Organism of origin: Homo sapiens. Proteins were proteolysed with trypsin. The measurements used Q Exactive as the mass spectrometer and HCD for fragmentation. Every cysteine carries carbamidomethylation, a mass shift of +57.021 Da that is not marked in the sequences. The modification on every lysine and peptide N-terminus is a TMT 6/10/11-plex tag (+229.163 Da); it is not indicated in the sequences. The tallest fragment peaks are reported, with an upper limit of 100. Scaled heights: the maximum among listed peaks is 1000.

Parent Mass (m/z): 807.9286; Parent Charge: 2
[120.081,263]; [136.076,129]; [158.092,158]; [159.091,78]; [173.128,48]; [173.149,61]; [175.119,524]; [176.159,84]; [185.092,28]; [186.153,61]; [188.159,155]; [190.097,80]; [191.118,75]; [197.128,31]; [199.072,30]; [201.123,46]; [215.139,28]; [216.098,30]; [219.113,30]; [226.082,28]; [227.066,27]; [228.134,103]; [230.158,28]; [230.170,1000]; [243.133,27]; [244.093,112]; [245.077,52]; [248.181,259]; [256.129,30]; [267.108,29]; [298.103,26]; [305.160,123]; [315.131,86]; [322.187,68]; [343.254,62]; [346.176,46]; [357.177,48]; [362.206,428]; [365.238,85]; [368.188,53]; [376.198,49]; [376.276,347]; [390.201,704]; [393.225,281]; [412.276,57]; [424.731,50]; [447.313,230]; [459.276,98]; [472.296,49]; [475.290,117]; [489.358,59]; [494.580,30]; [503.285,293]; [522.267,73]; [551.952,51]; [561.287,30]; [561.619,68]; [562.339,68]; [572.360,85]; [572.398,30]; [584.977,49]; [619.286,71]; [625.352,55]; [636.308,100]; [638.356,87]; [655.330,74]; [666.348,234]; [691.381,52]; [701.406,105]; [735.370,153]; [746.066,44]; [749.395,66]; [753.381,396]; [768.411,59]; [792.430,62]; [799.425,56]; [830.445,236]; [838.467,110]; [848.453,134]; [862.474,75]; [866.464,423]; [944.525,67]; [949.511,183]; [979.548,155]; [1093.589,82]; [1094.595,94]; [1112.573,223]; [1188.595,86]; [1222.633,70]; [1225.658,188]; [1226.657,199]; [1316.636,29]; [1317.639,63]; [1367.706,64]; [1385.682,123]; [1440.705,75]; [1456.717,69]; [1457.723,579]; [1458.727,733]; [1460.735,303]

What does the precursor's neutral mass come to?
Using (m/z − 1.00728) × 2, the mass is 1613.843 Da.

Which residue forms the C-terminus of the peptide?
It is arginine (R).

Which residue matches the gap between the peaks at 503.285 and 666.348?
With a residue mass of 163.063, tyrosine (Y) matches the gap of 163.063.

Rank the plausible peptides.
CLYSLINEAFR [firm]

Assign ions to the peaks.
230.17 is whole tag; 390.20 is b1; 175.12 is y1; 362.21 is a1; 866.46 is b5; 753.38 is b4; 503.29 is b2; 393.23 is y3; 120.08 is imm(F); 666.35 is b3; 1112.57 is y9; 1226.66 is y10 13C; 1225.66 is y10; 949.51 is y8; 158.09 is y1-NH3; 979.55 is b6; 735.37 is b4-H2O; 848.45 is b5-H2O; 136.08 is imm(Y); 305.16 is y2-NH3; 475.29 is a2; 244.09 is int. NE; 838.47 is a5; 228.13 is int. IN; 636.31 is y5; 1094.60 is b7 13C; 638.36 is a3; 315.13 is int. NEA; 1093.59 is b7; 191.12 is int. AF-CO; 862.47 is y7; 522.27 is y4; 619.29 is y5-NH3; 1222.63 is b8; 322.19 is y2; 749.40 is y6; 376.20 is y3-NH3; 173.13 is int. SL-CO; 357.18 is int. INE; 201.12 is int. SL; 216.10 is int. NE-CO; 219.11 is int. AF; 226.08 is int. NE-H2O
Probable co-eluting peptide: TQLEELEDELQATEDAK [z=3] - 376.28 is y1; 447.31 is y2; 459.28 is b2; 562.34 is y3; 572.36 is b3; 691.38 is y4; 701.41 is b4; 792.43 is y5; 830.45 is b5; 1316.64 is b9